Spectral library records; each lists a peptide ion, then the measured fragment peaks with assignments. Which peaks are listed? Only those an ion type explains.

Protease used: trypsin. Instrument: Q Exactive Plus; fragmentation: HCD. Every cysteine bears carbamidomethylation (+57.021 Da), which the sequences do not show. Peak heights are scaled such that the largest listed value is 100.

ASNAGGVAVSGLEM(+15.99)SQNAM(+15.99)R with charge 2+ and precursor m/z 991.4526
175.119 23 y1
228.132 7 internal-GVA
255.108 6 b3-H2O
273.119 28 b3
285.156 30 internal-AGGV
322.156 8 y2
344.158 20 b4
443.233 9 y4-CH4SO
507.235 8 y4
529.276 10 a7
539.260 12 b7-H2O
540.244 56 b7-NH3
557.268 13 b7
610.297 12 b8-H2O
611.279 42 b8-NH3
628.303 9 b8
710.348 8 b9-NH3
722.322 22 y6
805.363 9 y7-CH4SO
934.399 27 y8-CH4SO
1104.508 30 y10-CH4SO
1105.516 39 y10-CH4SO isotope
1168.498 12 y10
1191.545 78 y11-CH4SO
1192.542 100 y11-CH4SO isotope
1255.552 48 y11
1354.617 22 y12
1355.609 22 y12 isotope
1361.653 41 y13-CH4SO
1425.634 23 y13
Posterior probability: 99%

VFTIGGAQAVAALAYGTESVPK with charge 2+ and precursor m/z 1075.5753
120.081 18 F immonium
129.102 11 y1-H2O
185.128 11 internal-AL
215.139 11 internal-TI
219.149 33 a2
226.155 15 y2-H2O
244.166 100 y2
247.144 46 b2
330.180 79 b3-H2O
343.234 14 y3
348.191 67 b3
419.226 11 internal-FTIG
430.265 14 y4
628.347 17 b7-H2O
660.362 19 y6
717.379 20 y7
880.435 34 y8
951.478 38 y9
1135.598 36 y11
1206.638 51 y12
1207.638 69 y12 isotope
1305.690 18 y13
Posterior probability: 99%